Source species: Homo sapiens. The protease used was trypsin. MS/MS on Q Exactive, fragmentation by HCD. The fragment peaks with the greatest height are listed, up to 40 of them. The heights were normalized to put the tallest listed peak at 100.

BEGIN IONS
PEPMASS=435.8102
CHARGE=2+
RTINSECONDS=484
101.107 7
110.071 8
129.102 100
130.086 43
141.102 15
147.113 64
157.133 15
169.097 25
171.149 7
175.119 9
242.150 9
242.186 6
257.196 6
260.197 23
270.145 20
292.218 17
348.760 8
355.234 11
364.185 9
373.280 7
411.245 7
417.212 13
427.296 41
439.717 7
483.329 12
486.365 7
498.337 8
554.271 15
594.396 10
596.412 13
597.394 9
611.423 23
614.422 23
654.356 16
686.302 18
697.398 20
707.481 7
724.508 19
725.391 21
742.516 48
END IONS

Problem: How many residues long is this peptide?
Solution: Number of residues: 7.

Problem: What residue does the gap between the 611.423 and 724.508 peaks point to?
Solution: The two peaks differ by 113.085; this matches leucine or isoleucine (L/I), residue mass 113.084.

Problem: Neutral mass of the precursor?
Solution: 869.606 Da = 2 × (m/z − 1.00728).

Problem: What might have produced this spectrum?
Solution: KKQLILK, probability 99%

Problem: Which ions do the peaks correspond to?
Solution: 129.102 y(1)-H2O, 147.113 y(1), 742.516 y(6), 130.086 y(1)-NH3, 427.296 precursor-NH3++, 614.422 y(5), 260.197 y(2), 611.423 b(5), 724.508 b(6), 483.329 KQLI internal, 355.234 QLI internal, 594.396 b(5)-NH3, 242.150 QL internal, 597.394 y(5)-NH3, 498.337 b(4), 707.481 b(6)-NH3, 373.280 y(3), 486.365 y(4), 101.107 a(1), 242.186 y(2)-H2O, 257.196 b(2)

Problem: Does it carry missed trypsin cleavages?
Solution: 2, on the C-terminal side of K1 and K2.